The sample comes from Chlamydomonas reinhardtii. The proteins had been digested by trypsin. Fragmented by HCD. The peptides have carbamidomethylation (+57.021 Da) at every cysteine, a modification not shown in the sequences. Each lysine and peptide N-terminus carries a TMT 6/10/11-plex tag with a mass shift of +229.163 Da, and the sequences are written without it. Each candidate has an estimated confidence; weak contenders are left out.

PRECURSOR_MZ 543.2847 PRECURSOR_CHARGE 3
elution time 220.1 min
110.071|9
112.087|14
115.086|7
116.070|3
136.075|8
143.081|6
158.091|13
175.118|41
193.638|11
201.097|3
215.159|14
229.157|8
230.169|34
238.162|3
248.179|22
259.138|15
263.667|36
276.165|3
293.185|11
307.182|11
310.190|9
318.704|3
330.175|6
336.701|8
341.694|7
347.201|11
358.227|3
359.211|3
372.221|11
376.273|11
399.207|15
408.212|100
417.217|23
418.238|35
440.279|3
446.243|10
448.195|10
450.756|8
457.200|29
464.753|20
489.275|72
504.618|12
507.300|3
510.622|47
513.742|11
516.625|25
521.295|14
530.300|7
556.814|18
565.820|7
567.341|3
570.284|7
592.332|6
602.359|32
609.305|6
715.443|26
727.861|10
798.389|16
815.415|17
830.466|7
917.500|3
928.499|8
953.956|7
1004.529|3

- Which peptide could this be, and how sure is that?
  1) RAS[+79.9663]SSDLLAAATR (prob. 0.98)

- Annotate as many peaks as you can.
  408.212 b6-H3PO4 2+ | 489.275 y5 | 510.622 precursor-H3PO4 3+ | 175.118 y1 | 263.667 b3-H3PO4 2+ | 418.238 y4 | 230.169 intact tag | 602.359 y6 | 457.200 b6 2+ | 715.443 y7 | 464.753 b7-H3PO4 2+ | 556.814 b9-H3PO4 2+ | 815.415 b6-H3PO4 | 259.138 y2-NH3 | 521.295 b8-H3PO4 2+ | 112.087 imm R-NH3 | 158.091 y1-NH3 | 307.182 b4-H3PO4 2+ | 347.201 y3 | 193.638 b1 2+ | 513.742 b7 2+ | 448.195 b6-H2O 2+ | 928.499 b7-H3PO4 | 229.157 b2 2+ | 570.284 b8 2+ | 115.086 int(AA-CO) | 830.466 y8 | 143.081 int(AA) | 592.332 b10-H3PO4 2+ | 330.175 y3-NH3 | 917.500 y9 | 276.165 y2 | 1004.529 y10 | 358.227 y7 2+ | 440.279 b2-NH3